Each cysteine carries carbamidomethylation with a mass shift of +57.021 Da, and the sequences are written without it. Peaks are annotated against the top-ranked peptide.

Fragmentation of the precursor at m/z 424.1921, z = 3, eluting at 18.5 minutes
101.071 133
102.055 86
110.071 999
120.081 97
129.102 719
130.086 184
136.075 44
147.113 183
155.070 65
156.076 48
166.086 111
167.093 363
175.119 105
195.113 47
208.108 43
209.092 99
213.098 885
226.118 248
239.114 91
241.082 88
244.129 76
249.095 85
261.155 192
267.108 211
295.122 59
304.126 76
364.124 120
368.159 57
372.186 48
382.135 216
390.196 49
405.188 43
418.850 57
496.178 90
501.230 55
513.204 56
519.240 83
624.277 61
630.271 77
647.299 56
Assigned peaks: 147.11 [y1 +K], 261.16 [y2 +N], 390.20 [y3 +E], 519.24 [y4 +E], 647.30 [y5 +Q], 267.11 [b2 +HE], 382.14 [b3 +D], 496.18 [b4 +N], 624.28 [b5 +K], 129.10 [y1-18], 130.09 [y1-17], 244.13 [y2-17], 372.19 [y3-18], 501.23 [y4-18], 630.27 [y5-17], 249.10 [b2-18], 364.12 [b3-18], 304.13 [b5-17^2], 368.16 [b6-17^2], 239.11 [a2], 101.07 [imm(Q)], 102.06 [imm(E)], 110.07 [imm(H)]
Proposed sequence: HEDNKQEENK
Assignment confidence: 0.99
Calculated mass: 1269.5586 Da
Explained intensity: 62%
Bond coverage: 8 of 9
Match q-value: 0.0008
Protein match: Filaggrin (FLG, P20930)
Position in protein: 110-119
Precursor neutral mass: 1269.554 Da

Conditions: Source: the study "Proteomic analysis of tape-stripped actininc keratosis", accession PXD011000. The biological material was derived from Homo sapiens. The study evaluates tape stripping of the stratum corneum as a non-invasive way to profile the skin proteome in actinic keratosis. Tape strips from lesional and normal skin of five patients were analysed by label-free LC-MS/MS, each in two technical replicate injections. Conditions of this sample: material: skin stratum corneum (tape strip); clinical group: actinic keratosis lesion. The protein sample was treated with trypsin for digestion. Instrument used: Q Exactive. Fragmentation used: HCD.